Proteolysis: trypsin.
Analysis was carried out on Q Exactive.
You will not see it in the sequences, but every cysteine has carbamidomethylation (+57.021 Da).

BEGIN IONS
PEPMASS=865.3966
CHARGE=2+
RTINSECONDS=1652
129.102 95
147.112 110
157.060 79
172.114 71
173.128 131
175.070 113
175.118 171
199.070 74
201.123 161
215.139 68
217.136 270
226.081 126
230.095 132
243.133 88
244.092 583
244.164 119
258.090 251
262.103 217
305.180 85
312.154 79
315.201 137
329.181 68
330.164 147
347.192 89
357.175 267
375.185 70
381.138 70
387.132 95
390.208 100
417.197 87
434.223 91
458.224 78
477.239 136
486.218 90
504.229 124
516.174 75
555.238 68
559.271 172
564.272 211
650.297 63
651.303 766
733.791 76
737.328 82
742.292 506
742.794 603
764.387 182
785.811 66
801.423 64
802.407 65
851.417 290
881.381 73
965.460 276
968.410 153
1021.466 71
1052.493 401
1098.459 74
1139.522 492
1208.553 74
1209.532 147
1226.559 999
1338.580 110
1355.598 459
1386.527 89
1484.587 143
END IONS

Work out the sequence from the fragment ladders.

The precursor at m/z 865.3966 with charge 2+ has a neutral mass of 1728.779 Da.

y ions: C-terminus first, starting mass water plus a proton (19.018):
y1 175.118: +156.100 = R
y3 390.208: +215.090 = a mass that would fit N + T, or Q + S
y4 477.239: +87.031 = S
y5 564.272: +87.033 = S
y6 651.303: +87.031 = S
y7 764.387: +113.084 = L/I
y8 851.417: +87.030 = S
y9 965.460: +114.043 = N
y10 1052.493: +87.033 = S
y11 1139.522: +87.029 = S
y12 1226.559: +87.037 = S
y13 1355.598: +129.039 = E
Delta mass, final y ion to intact peptide (MH+): 374.19 = a gap of unknown composition

Take a proton (1.007) as the start and read the b series from the N-terminus:
b2 175.070: +174.063 = a mass that would fit S + S
b3 262.103: +87.033 = S
b4 375.185: +113.082 = L/I
b5 504.229: +129.044 = E

So far the sequence reads <gap 174.063>SLESSSNSLSSS<gap 215.090>R, with masses in place of the unread parts. Each L may be isoleucine.

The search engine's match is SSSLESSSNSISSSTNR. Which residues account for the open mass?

- SS: calculated 174.064, observed 174.063
- TN: calculated 215.091, observed 215.090
Its calculated mass is 1728.776 Da, and the precursor gives 1728.779.

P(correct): 99%
Peaks accounted for: [(1226.559, "y12"), (651.303, "y6"), (244.092, "b3-H2O"), (1139.522, "y11"), (1355.598, "y13"), (1052.493, "y10"), (851.417, "y8"), (965.460, "y9"), (357.175, "b4-H2O"), (262.103, "b3"), (564.272, "y5"), (764.387, "y7"), (175.118, "y1"), (201.123, "internal SL"), (1209.532, "y12-NH3"), (330.164, "internal SLE"), (477.239, "y4"), (173.128, "internal SL-CO"), (504.229, "b5"), (175.070, "b2"), (1338.580, "y13-NH3"), (390.208, "y3"), (486.218, "b5-H2O"), (347.192, "a4"), (243.133, "internal LE"), (417.197, "internal SSLE"), (157.060, "b2-H2O"), (312.154, "internal SLE-H2O"), (1208.553, "y12-H2O"), (375.185, "b4"), (215.139, "internal LE-CO")]
Another precursor seems to contribute: MIPCEESSGSTDEGTK, charge 2, m/z 864.36; its peaks: y1 147.112, y3 305.180, y4 434.223, y6 650.297, y7 737.328, y9 881.381, y10 968.410, y13 1386.527